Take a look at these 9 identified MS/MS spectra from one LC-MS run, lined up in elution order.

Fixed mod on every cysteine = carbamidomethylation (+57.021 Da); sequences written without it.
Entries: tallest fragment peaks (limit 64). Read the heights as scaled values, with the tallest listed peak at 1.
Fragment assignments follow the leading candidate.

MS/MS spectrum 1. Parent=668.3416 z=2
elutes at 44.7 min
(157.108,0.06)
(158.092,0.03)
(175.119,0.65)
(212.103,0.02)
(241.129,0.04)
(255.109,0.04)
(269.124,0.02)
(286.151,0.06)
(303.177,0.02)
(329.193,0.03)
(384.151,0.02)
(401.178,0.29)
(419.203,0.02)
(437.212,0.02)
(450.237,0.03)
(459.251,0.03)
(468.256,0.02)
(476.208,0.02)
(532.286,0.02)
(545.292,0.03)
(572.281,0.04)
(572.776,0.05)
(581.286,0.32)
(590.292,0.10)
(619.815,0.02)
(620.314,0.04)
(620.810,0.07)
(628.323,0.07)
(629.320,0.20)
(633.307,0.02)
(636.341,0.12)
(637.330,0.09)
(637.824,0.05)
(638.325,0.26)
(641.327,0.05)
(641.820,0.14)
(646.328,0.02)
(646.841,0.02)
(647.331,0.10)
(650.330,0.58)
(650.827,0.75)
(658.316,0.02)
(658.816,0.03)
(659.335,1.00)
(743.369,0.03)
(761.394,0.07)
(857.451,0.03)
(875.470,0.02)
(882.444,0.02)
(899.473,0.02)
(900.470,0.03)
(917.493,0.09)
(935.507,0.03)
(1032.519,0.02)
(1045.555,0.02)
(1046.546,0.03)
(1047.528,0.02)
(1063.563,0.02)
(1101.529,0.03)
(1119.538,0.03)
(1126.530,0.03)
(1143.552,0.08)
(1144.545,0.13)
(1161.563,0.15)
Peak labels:
175.12 → y1
437.21 → y3
935.51 → y8
468.26 → y8++
590.29 → y10++
286.15 → b2
401.18 → b3
743.37 → b7
899.47 → b8
450.24 → b8++
1046.55 → b9
1161.56 → b10
581.29 → b10++
157.11 → y1-H2O
158.09 → y1-NH3
419.20 → y3-H2O
917.49 → y8-H2O
459.25 → y8-H2O++
1032.52 → y9-H2O
269.12 → b2-NH3
384.15 → b3-NH3
882.44 → b8-NH3
1143.55 → b10-H2O
1144.55 → b10-NH3
572.28 → b10-H2O++
572.78 → b10-NH3++
659.34 → p-H2O++
532.29 → int IRFD
Sequence: REDGTAIRFDR
Match confidence: very high
Calculated mass: 1334.6691 Da
Backbone bonds with an ion: 7 of 10
Taxon: Ruegeria pomeroyi

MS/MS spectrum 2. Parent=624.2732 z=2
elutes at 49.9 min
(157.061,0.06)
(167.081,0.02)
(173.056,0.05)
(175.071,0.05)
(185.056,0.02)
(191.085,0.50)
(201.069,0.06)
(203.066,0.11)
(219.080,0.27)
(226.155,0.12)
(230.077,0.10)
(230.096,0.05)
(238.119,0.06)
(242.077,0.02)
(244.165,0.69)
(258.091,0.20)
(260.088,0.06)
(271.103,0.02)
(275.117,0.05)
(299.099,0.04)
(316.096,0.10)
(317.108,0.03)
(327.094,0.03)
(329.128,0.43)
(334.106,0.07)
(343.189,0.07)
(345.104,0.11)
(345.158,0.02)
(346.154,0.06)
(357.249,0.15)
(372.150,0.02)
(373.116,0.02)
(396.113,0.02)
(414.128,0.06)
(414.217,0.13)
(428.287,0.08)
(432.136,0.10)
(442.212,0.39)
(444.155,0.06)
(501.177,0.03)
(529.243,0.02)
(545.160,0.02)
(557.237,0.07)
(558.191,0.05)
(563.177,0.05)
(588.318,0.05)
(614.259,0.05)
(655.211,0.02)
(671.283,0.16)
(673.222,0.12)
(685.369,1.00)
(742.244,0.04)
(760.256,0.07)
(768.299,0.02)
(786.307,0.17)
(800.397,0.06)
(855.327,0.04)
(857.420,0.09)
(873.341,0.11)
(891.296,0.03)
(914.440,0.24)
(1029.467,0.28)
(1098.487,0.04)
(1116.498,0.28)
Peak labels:
244.17 → y2
357.25 → y3
428.29 → y4
588.32 → y5
685.37 → y6
343.19 → y6++
800.40 → y7
857.42 → y8
914.44 → y9
1029.47 → y10
1116.50 → y11
219.08 → b2
334.11 → b3
563.18 → b6
891.30 → b9
226.16 → y2-H2O
1098.49 → y11-H2O
201.07 → b2-H2O
316.10 → b3-H2O
373.12 → b4-H2O
191.09 → a2
173.06 → int DG
175.07 → int SD-CO
185.06 → int SD-H2O
203.07 → int SD
230.08 → int DGG
230.10 → int PC-CO
242.08 → int SDG-H2O
258.09 → int PC
260.09 → int SDG
317.11 → int SDGG
329.13 → int PCA
345.10 → int DGGD
345.16 → int CAL
442.21 → int PCAL
444.16 → int DPCA
Sequence: MSDGGDPCALPK
Match confidence: very high
Calculated mass: 1246.5322 Da
Backbone bonds with an ion: 10 of 11
Taxon: Ruegeria pomeroyi

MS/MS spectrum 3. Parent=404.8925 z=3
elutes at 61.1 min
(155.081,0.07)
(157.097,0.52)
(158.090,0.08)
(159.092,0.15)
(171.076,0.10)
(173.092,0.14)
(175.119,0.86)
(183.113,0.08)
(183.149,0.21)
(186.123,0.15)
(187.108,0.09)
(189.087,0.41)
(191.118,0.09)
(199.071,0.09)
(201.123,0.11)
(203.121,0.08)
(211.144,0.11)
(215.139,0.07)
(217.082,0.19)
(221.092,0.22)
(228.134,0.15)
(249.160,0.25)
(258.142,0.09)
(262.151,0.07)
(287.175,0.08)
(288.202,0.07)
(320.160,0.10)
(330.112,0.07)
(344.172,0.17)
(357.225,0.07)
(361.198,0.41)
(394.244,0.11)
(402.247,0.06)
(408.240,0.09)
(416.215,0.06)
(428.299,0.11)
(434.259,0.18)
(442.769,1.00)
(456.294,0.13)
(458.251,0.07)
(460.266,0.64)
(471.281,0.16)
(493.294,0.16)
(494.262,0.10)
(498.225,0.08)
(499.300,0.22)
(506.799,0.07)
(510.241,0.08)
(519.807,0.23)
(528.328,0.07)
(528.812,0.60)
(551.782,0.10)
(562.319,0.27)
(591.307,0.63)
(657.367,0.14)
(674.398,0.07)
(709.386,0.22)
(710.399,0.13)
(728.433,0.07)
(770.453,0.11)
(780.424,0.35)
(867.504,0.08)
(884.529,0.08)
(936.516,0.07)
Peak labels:
562.32 → y5
709.39 → y6
780.42 → y7
936.52 → y9
258.14 → y2-H2O
249.16 → a2
Sequence: IYGVAFTGKEK
Match confidence: high
Calculated mass: 1211.6550 Da
Backbone bonds with an ion: 4 of 10
Taxon: Ruegeria pomeroyi

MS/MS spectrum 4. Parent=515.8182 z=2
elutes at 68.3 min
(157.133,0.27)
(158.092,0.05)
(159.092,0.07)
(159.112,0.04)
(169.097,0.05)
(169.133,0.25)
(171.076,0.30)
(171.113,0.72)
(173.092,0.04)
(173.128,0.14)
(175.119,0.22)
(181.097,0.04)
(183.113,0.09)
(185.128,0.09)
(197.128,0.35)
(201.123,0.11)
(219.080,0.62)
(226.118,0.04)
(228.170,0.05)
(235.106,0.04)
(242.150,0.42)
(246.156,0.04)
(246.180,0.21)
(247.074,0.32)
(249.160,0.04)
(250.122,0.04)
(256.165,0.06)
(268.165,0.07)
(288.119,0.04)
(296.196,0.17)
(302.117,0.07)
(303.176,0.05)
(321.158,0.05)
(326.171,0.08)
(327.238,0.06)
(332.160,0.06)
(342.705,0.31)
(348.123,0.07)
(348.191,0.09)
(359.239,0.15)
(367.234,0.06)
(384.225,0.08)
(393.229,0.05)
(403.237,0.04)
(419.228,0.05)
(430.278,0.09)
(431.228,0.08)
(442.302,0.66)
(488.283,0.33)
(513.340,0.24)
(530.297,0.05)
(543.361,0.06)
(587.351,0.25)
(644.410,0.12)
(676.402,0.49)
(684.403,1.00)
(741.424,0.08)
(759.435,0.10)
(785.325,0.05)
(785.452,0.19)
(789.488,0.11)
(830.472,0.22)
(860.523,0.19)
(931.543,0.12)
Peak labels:
246.18 → y2
442.30 → y4
513.34 → y5
676.40 → y6
789.49 → y7
860.52 → y8
171.11 → b2
242.15 → b3
785.45 → b8
228.17 → y2-H2O
327.24 → y3-H2O
256.17 → int AAI
268.17 → int APV
296.20 → int PVV
332.16 → int YAP
348.19 → int AIY
367.23 → int APVV
419.23 → int AAIY
431.23 → int YAPV
Sequence: VAAIYAPVVK
Match confidence: very high
Calculated mass: 1029.6223 Da
Backbone bonds with an ion: 6 of 9
Taxon: Ruegeria pomeroyi
Further peaks fit a co-eluting peptide: VTADTIAALR/2 at m/z 515.80, with y1 175.12, b2 201.12, y3 359.24, y4 430.28, y5 543.36, y6 644.41, y7 759.44, y8 830.47

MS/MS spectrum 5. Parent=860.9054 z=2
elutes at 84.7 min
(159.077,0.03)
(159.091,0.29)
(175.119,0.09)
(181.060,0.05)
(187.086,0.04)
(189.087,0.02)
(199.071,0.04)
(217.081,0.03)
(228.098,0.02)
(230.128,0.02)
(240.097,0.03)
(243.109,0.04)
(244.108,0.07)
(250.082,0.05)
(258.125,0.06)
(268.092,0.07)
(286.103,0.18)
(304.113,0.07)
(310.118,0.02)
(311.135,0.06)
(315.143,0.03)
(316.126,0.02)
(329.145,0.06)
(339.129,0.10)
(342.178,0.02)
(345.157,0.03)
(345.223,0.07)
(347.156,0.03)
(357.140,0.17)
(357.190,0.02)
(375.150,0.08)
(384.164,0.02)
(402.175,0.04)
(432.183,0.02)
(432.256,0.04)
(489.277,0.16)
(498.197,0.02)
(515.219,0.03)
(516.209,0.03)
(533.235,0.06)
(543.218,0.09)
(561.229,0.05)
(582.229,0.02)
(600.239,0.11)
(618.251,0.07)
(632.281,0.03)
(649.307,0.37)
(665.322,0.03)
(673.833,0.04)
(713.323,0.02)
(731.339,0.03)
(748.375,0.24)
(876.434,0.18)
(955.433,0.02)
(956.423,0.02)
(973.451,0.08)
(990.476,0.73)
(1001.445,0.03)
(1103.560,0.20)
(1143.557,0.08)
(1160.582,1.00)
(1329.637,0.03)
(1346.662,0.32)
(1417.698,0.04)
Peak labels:
175.12 → y1
345.22 → y3
432.26 → y4
489.28 → y5
649.31 → y6
748.38 → y7
876.43 → y8
990.48 → y9
1103.56 → y10
1160.58 → y11
1346.66 → y12
673.83 → y12++
1417.70 → y13
217.08 → b2
304.11 → b3
375.15 → b4
561.23 → b5
618.25 → b6
731.34 → b7
632.28 → y6-NH3
1143.56 → y11-NH3
1329.64 → y12-NH3
665.32 → y12-NH3++
199.07 → b2-H2O
286.10 → b3-H2O
357.14 → b4-H2O
543.22 → b5-H2O
600.24 → b6-H2O
713.32 → b7-H2O
955.43 → b9-H2O
189.09 → a2
347.16 → a4
533.24 → a5
159.08 → int SA
230.13 → int AW-CO
243.11 → int NQ
244.11 → int WG
258.13 → int AW
315.14 → int AWG
342.18 → int NQV
345.16 → int SAW
357.19 → int WGI
402.18 → int SAWG
159.09 → imm. W
Sequence: ESSAWGINQVCGSGLR
Match confidence: very high
Calculated mass: 1719.7999 Da
Backbone bonds with an ion: 13 of 15
Taxon: Ruegeria pomeroyi

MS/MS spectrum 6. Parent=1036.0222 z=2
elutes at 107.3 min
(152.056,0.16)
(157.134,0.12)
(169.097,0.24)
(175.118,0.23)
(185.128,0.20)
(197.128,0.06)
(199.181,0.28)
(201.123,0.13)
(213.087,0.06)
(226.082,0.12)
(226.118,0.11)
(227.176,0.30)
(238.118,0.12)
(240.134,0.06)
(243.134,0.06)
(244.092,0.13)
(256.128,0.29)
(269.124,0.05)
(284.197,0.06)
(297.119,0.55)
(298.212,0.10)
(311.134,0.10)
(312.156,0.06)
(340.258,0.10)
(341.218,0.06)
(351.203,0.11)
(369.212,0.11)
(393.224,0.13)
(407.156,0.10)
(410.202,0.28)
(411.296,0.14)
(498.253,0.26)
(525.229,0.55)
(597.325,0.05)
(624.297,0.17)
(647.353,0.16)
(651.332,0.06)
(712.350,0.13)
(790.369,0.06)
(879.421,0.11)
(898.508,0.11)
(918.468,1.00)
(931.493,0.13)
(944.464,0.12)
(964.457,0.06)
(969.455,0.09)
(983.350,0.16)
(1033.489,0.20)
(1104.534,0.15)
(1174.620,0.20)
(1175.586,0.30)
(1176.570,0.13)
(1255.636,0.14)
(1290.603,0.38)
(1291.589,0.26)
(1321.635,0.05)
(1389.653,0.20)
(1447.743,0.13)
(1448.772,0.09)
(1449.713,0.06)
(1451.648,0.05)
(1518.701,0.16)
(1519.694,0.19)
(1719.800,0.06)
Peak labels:
175.12 → y1
393.22 → y3
918.47 → y8
1033.49 → y9
1104.53 → y10
1175.59 → y11
1290.60 → y12
1389.65 → y13
1518.70 → y14
185.13 → b2
157.13 → a2
238.12 → int PAS-H2O
256.13 → int PAS
369.21 → int IPAS
498.25 → int PASLE
597.33 → int PASLEV
1519.69 → y14 13C
Sequence: AIPASLEVDAADPEAVEAFR
Match confidence: high
Calculated mass: 2070.0269 Da
Backbone bonds with an ion: 10 of 19
Taxon: Ruegeria pomeroyi

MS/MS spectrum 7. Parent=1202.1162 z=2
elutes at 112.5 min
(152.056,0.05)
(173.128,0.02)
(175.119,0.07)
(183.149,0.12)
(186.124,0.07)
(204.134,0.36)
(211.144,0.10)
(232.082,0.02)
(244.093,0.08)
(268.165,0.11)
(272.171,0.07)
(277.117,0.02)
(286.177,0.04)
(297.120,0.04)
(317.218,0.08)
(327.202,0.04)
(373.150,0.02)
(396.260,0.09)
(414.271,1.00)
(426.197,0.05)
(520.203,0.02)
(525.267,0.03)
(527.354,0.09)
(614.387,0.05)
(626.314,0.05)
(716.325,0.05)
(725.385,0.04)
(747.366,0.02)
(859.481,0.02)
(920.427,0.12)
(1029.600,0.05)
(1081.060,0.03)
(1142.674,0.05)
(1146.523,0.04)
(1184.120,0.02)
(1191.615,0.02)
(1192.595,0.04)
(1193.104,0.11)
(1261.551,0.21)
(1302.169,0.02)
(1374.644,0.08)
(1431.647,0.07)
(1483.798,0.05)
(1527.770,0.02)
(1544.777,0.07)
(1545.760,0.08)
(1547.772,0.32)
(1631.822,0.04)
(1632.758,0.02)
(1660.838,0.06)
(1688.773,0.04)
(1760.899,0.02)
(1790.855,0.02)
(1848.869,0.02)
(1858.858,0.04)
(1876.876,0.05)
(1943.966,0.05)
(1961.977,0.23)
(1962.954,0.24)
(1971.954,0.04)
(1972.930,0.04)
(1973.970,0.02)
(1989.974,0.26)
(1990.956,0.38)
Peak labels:
204.13 → y2
317.22 → y3
414.27 → y4
527.35 → y5
614.39 → y6
859.48 → y9
1029.60 → y11
1142.67 → y12
1483.80 → y15
244.09 → b2
520.20 → b4
920.43 → b7
1146.52 → b9
1261.55 → b10
1374.64 → b11
1431.65 → b12
716.33 → b12++
1876.88 → b17
1989.97 → b18
186.12 → y2-H2O
396.26 → y4-H2O
373.15 → b3-H2O
1858.86 → b17-H2O
1971.95 → b18-H2O
1972.93 → b18-NH3
1848.87 → a17
1193.10 → p-H2O++
183.15 → int LP-CO
211.14 → int LP
268.17 → int PLG
277.12 → int FE
Sequence: ENFEIMRPEDIGLSGTSLPLGK
Match confidence: very high
Calculated mass: 2402.2152 Da
Backbone bonds with an ion: 13 of 21
Taxon: Ruegeria pomeroyi

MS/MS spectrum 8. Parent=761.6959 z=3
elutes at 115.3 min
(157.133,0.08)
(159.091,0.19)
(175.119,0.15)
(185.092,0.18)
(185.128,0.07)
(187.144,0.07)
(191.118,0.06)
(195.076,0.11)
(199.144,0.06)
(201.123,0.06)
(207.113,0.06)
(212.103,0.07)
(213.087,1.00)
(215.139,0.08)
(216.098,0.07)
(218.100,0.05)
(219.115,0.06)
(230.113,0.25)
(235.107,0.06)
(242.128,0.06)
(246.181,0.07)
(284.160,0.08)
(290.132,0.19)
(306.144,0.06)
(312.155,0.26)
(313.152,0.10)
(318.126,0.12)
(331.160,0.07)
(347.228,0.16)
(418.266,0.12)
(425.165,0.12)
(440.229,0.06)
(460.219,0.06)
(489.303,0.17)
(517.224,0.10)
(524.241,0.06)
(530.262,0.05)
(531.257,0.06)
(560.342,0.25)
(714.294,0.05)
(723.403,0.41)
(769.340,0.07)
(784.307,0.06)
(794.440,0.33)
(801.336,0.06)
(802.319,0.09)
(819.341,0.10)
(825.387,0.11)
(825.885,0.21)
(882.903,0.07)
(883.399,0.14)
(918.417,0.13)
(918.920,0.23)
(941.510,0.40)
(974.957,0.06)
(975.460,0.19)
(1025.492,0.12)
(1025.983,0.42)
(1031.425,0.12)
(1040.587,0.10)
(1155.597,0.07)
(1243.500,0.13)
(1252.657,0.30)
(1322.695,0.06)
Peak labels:
246.18 → y2
347.23 → y3
418.27 → y4
489.30 → y5
560.34 → y6
723.40 → y7
794.44 → y8
941.51 → y9
1040.59 → y10
1155.60 → y11
1252.66 → y12
318.13 → b2
517.22 → b5
819.34 → b8
1031.43 → b10
1243.50 → b12
201.12 → y4-NH3++
974.96 → y20-NH3++
801.34 → b8-H2O
802.32 → b8-NH3
290.13 → a2
185.09 → int PD-CO
191.12 → int FA-CO
207.11 → int AY-CO
212.10 → int NP
213.09 → int PD
216.10 → int TN
219.12 → int FA
235.11 → int AY
306.14 → int AYA
312.16 → int PDV
313.15 → int TNP
425.17 → int PDPD
530.26 → int PDVFA
159.09 → imm. W
Sequence: WMAGASTNPDPDVFAYAAATVK
Match confidence: very high
Calculated mass: 2282.0678 Da
Backbone bonds with an ion: 14 of 21
Taxon: Ruegeria pomeroyi

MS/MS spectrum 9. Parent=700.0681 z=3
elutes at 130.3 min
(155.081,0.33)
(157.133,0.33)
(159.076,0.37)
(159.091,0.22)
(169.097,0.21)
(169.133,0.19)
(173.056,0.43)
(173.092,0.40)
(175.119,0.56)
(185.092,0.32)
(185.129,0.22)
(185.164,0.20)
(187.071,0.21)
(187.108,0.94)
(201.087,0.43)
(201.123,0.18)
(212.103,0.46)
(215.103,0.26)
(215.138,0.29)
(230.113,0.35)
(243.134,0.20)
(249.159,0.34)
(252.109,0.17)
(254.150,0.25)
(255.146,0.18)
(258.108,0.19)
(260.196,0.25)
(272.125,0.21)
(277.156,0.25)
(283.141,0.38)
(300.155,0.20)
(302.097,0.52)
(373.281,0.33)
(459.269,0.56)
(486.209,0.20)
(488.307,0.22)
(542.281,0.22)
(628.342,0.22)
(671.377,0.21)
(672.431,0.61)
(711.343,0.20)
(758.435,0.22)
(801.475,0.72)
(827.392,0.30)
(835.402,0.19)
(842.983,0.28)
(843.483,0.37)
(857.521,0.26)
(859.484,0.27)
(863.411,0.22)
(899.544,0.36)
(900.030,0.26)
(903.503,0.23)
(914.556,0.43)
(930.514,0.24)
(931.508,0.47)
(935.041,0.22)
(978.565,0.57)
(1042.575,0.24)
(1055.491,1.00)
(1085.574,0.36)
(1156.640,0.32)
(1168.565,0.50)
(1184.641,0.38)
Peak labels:
260.20 → y2
373.28 → y3
488.31 → y4
672.43 → y6
801.48 → y7
914.56 → y8
842.98 → y15++
899.54 → y16++
935.04 → y17++
978.57 → y18++
230.11 → b3
671.38 → b7
931.51 → b9
1085.57 → b11
1184.64 → b12
212.10 → b3-H2O
283.14 → b4-H2O
903.50 → a9
1156.64 → a12
254.15 → int PGV
300.16 → int ALD
843.48 → y15++ 13C
Sequence: AASALTRPYPGVIEALDLLK
Match confidence: very high
Calculated mass: 2097.1834 Da
Backbone bonds with an ion: 13 of 19
Taxon: Ruegeria pomeroyi

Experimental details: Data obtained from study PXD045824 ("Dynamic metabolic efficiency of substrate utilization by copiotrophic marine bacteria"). The study covers Alteromonas macleodii and Ruegeria pomeroyi DSS-3. Two copiotrophic marine bacteria, Ruegeria pomeroyi DSS-3 and Alteromonas macleodii MIT1002, were grown in batch culture on glucose, acetate, or both at equal carbon equivalents. Growth, uptake, respiration and gene and protein expression were followed through the growth cycle to understand determinants of bacterial growth and carbon use efficiency. Proteomes of biological triplicates were measured by label-free LC-MS/MS. Sample conditions: strain: DSS-3; material: cells; medium: glucose + acetate. Cleavage enzyme: trypsin. Data acquired on Orbitrap Fusion.